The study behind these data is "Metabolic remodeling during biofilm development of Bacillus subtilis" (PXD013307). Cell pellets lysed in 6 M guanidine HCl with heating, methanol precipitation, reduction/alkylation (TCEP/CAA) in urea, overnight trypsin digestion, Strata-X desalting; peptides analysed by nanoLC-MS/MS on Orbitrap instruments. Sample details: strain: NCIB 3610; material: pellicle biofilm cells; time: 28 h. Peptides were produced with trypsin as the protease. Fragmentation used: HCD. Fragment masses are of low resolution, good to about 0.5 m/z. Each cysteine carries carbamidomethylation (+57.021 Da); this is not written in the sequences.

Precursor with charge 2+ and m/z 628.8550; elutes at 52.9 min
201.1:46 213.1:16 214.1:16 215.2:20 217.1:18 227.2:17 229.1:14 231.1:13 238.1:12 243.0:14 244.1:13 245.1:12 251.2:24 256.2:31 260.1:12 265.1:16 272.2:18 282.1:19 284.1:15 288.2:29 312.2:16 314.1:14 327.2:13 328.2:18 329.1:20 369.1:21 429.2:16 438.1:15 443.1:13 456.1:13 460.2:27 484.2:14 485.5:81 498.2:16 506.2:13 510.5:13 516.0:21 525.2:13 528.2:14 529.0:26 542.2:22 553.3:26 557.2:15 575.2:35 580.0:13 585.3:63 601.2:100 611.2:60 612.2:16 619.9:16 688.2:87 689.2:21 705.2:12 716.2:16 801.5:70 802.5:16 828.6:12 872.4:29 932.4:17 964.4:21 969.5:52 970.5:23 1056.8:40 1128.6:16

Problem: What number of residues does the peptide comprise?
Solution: The peptide has 11 residues.

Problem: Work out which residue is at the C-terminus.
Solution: R (arginine).

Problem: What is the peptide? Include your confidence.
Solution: SLSPALIDVWR
Est. probability: 0.99
Other possibilities: nothing close

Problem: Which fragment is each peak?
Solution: b2 (201.1) | a3 (260.1) | b3 (288.2) | b5-18 (438.1) | b5 (456.1) | y3 (460.2) | y8(2+) (485.5) | y4 (575.2) | y10(2+) (585.3) | parent-18(2+) (619.9) | y5 (688.2) | y5 M+1 (689.2) | y6 (801.5) | y6 M+1 (802.5) | y7 (872.4) | y8 (969.5) | y8 M+1 (970.5)

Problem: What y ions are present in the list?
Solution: y3, y4, y5, y6, y7, y8 and y10.

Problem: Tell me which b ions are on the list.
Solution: b2, b3 and b5.

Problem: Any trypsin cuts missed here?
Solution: There are none.

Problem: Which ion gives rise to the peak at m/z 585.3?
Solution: At m/z 585.3 the ion is y10(2+), which denotes the last 10 residues (LSPALIDVWR), charge 2+.